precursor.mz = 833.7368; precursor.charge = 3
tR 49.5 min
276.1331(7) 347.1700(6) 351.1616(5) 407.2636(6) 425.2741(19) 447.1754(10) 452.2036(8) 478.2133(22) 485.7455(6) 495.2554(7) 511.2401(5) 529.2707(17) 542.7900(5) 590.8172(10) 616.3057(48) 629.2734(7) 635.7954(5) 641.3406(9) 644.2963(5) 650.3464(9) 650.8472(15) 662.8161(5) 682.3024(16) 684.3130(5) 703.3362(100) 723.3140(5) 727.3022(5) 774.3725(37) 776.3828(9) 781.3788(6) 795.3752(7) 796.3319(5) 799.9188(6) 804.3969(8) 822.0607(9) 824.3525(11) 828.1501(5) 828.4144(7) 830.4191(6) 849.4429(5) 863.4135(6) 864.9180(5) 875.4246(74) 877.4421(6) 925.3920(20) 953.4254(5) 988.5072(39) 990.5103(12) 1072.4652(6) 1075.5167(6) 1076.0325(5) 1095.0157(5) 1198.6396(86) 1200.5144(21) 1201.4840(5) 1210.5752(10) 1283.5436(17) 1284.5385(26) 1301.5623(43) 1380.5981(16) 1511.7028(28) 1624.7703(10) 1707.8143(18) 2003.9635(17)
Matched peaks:
529.2707	y5
616.3057	y6 +S
703.3362	y7 +S
774.3725	y8 +A
875.4246	y9 +T
988.5072	y10 +L
1198.6396	y12 +PI
650.3464	y13²⁺ +T
1075.5167	y20²⁺
478.2133	b4
682.3024	b6 +GF
796.3319	b7 +N
925.3920	b8 +E
1072.4652	b9 +F
1200.5144	b10 +Q
1301.5623	b11 +T
1511.7028	b13 +PI
1624.7703	b14 +L
485.7455	y10-H2O²⁺
542.7900	y11-NH3²⁺
590.8172	y12-H2O²⁺
641.3406	y13-H2O²⁺
2003.9635	y19-H2O
1283.5436	b11-H2O
1284.5385	b11-NH3
1380.5981	b12-H2O
1707.8143	b15-H2O
276.1331	int(FQ)
347.1700	int(FAQ)
425.2741	int(TPIL)
Peptide: MFAQGFNEFQTPILTASSPEGAR [99%]
Chemical formula: C111H167N29O35S
Calculated monoisotopic mass: 2498.1900 Da
Precursor error: -0.6 ppm
Intensity explained: 76%
Bond coverage: 14 of 22
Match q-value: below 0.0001
Protein: Aspartate--tRNA(Asp/Asn) ligase (aspS, Q9A734)
Protein's organism: Caulobacter vibrioides
Precursor neutral mass: 2498.189 Da
Residues whose order the peaks leave open: M1-A3, G5-F6, P12-I13, P19-R23

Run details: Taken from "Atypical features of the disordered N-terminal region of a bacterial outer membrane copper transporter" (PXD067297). The sample originates from Caulobacter vibrioides NA1000. Recorded for this sample: strain: NA1000; medium: PYE. Enzyme used for proteolysis: trypsin. The measurements were made on timsTOF Pro.